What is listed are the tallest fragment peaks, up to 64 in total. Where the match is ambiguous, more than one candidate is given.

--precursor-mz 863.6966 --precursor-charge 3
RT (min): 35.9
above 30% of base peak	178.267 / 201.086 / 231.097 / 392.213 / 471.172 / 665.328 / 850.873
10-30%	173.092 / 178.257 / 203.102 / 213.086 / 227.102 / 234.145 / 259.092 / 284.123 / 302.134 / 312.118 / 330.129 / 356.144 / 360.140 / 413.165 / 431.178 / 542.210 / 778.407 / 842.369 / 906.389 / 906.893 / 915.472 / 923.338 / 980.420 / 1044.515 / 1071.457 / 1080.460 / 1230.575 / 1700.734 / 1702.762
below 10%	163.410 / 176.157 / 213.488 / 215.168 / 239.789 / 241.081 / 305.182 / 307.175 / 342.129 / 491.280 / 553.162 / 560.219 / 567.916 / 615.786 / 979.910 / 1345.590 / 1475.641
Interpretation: AETEEAEEPEEDGEEHIC(+71.04)VSASK (fairly high)
Molecular formula: C104H161N27O48S | Mass error: -1.1 ppm | From protein: Microtubule associated protein 1B (MAP1B, A0A096NBM8) | Protein positions: 1062-1084 | Measured neutral mass: 2588.068 Da | Order not fixed by the main ion series: A1-E2, P9-E11, G13-E14, S22-K23
Peak labels:
y15++: 850.87
b2: 201.09
y4: 392.21
int(ET): 231.10
y6: 665.33
int(PEED): 471.17
y11: 1230.58
a2: 173.09
int(ETE): 360.14
y16-NH3++: 906.89
y15: 1700.73
y15-NH3++: 842.37
b4-H2O: 413.17
y8: 915.47
y16-H2O++: 906.39
b5-H2O: 542.21
b3: 302.13
int(EE): 259.09
y2: 234.15
int(ET-CO): 203.10
b3-H2O: 284.12
int(EP): 227.10
int(EEA): 330.13
int(ET-H2O): 213.09
y9: 1044.52
y19-NH3++: 1071.46
b4: 431.18
int(EEP): 356.14
int(EEA-H2O): 312.12
y7: 778.41
y12: 1345.59
b5: 560.22
int(EE-H2O): 241.08
y17++: 979.91
y3: 305.18
int(ETE-H2O): 342.13
y11++: 615.79
y5: 491.28

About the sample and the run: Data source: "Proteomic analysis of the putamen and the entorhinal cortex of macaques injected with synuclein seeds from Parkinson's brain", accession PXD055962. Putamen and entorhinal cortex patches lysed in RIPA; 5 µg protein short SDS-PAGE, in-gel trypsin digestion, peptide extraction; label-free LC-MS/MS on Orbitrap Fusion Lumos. Conditions of this sample: organism: Papio (baboon). Proteolytic enzyme: trypsin. Precursors were fragmented using HCD; instrument: Orbitrap Fusion Lumos.